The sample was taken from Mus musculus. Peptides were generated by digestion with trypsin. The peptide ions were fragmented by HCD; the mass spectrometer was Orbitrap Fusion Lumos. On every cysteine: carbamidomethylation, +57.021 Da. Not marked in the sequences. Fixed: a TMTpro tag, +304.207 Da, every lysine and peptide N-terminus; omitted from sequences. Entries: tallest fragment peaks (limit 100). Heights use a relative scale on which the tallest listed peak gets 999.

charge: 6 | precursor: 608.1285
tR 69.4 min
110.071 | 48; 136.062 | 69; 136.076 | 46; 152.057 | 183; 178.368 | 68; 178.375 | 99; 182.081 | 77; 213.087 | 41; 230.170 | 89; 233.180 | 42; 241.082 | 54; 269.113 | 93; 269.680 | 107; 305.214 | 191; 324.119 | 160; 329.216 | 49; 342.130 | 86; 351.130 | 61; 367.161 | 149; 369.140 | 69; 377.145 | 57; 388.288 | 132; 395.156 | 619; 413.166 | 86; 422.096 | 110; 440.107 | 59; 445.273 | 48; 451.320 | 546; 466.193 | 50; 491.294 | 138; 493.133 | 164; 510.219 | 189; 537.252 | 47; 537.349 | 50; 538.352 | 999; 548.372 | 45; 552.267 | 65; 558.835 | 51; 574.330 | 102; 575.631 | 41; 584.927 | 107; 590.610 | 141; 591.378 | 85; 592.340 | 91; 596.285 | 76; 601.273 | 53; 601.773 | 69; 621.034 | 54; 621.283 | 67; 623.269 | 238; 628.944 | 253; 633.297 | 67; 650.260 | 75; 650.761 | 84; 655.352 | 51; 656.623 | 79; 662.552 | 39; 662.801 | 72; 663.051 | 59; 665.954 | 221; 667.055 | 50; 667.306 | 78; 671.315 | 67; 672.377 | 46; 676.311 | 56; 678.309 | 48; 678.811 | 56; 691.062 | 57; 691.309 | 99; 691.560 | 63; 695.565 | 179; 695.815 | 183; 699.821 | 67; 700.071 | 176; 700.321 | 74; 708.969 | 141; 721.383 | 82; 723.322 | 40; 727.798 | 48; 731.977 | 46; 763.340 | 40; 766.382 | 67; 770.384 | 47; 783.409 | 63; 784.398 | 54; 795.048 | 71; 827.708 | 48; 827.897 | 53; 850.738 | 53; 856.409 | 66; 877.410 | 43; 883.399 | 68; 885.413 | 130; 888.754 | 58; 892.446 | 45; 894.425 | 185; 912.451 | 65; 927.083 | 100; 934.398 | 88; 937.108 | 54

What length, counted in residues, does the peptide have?
27 residues long.

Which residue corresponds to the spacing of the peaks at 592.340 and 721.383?
Here the gap is 129.043, a match for glutamate (E) with its residue mass of 129.043.

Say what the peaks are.
451.320,y(1) +K
538.352,y(2) +S
269.680,y(2)(2+)
937.108,y(22)(3+)
491.294,b(1) +W
592.340,b(2) +T
721.383,b(3) +E
892.446,b(6) +GGG
584.927,b(13)(3+)
934.398,b(14)(2+) +D
623.269,b(14)(3+)
665.954,b(15)(3+) +Q
708.969,b(16)(3+) +E
827.708,b(19)(3+) +SLR
927.083,b(22)(3+) +PSN
591.378,y(3)-H2O
574.330,b(2)-H2O
770.384,b(12)-H3PO4(2+)
827.897,b(13)-H3PO4(2+)
885.413,b(14)-H3PO4(2+)
110.071,imm H
305.214,tag ion

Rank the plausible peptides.
WTEGGGHS[Phospho]REGVDDQESLRPSNQQASK
Certainty: very strong

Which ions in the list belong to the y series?
y1, y2 and y22.

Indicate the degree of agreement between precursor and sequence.
The calculated m/z is 608.1291, so the error is -1.0 ppm.

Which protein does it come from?
Secretogranin-1 (Chgb, P16014), residues 122 to 148.